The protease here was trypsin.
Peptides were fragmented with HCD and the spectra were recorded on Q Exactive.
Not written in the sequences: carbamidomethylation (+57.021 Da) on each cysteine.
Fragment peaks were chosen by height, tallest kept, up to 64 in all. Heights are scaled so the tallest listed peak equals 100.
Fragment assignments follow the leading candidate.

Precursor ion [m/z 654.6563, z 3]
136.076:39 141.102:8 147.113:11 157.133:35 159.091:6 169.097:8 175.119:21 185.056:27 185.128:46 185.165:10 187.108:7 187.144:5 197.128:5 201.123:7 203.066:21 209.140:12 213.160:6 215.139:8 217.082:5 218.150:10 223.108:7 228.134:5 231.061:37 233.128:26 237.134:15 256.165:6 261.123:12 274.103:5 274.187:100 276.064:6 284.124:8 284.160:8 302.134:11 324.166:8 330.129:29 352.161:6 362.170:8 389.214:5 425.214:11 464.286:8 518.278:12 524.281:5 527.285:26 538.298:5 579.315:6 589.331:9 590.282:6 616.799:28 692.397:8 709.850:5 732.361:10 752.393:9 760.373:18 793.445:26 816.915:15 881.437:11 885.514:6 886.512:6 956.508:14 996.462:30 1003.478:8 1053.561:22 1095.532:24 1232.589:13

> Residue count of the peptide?
17 residues.

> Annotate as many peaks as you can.
136.076,imm. Y
169.097,SV-H2O internal
175.119,y1
185.165,VL-CO internal
187.108,SV internal
187.144,LT-CO internal
197.128,LT-H2O internal
201.123,SL internal
203.066,a2
209.140,VH-CO internal
213.160,VL internal
215.139,LT internal
231.061,b2
237.134,VH internal
274.187,y2
302.134,a3
324.166,SVH internal
330.129,b3
352.161,HVD internal
389.214,y3
425.214,TSVH internal
589.331,y5
616.799,y10++
709.850,y12++
752.393,y6
760.373,y13++
816.915,y14++
881.437,y7
996.462,y8
1095.532,y9
1232.589,y10

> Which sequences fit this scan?
#1 DDVLTSVHVDEYSLDVR (99%)

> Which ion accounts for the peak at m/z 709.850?
mz=709.850; ion=y12++; description=the last 12 residues (SVHVDEYSLDVR), charge 2+

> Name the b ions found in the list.
b2 and b3.

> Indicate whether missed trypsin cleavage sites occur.
Zero.